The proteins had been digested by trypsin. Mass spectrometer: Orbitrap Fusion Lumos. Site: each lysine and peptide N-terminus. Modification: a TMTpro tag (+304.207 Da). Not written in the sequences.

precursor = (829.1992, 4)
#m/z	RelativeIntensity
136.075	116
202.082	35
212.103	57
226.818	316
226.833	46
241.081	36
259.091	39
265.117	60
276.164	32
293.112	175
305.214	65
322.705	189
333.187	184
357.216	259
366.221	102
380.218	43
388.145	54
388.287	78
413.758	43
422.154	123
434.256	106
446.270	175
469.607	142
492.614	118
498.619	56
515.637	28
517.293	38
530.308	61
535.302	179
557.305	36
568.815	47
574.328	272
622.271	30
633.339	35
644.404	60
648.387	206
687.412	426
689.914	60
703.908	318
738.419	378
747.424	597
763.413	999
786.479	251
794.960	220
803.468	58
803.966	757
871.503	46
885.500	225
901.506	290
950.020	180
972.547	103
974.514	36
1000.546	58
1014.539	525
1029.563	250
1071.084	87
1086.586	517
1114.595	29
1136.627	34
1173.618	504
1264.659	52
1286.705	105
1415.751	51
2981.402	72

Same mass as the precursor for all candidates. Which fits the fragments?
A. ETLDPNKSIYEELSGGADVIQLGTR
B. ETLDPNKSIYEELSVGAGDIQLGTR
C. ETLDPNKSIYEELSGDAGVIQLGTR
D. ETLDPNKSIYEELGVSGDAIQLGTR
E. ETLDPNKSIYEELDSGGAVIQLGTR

A
Totals of matched b and y ions: 27 for A, 22 for B, 25 for C, 20 for D and 22 for E.

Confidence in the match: firm, 99%
Fragment matches: 136.075 (imm(Y)); 202.082 (int. SGG); 212.103 (int. PN); 241.081 (int. EE-H2O); 259.091 (int. EE); 265.117 (int. YE-CO); 276.164 (y2); 293.112 (int. YE); 305.214 (tag ion); 333.187 (y3); 422.154 (int. YEE); 434.256 (b1); 446.270 (y4); 517.293 (b2-H2O); 535.302 (b2); 557.305 (y5-NH3); 574.328 (y5); 644.404 (int. PNK); 648.387 (b3); 687.412 (y6); 703.908 (b7^2); 738.419 (b8-H2O^2); 747.424 (b8^2); 763.413 (b4); 786.479 (y7); 794.960 (b9-H2O^2); 803.966 (b9^2); 885.500 (b10^2); 901.506 (y8); 950.020 (b11^2); 972.547 (y9); 974.514 (b6); 1014.539 (b12^2); 1029.563 (y10); 1071.084 (b13^2); 1086.586 (y11); 1114.595 (b14^2); 1173.618 (y12); 1264.659 (b18^2); 1286.705 (y13); 1415.751 (y14)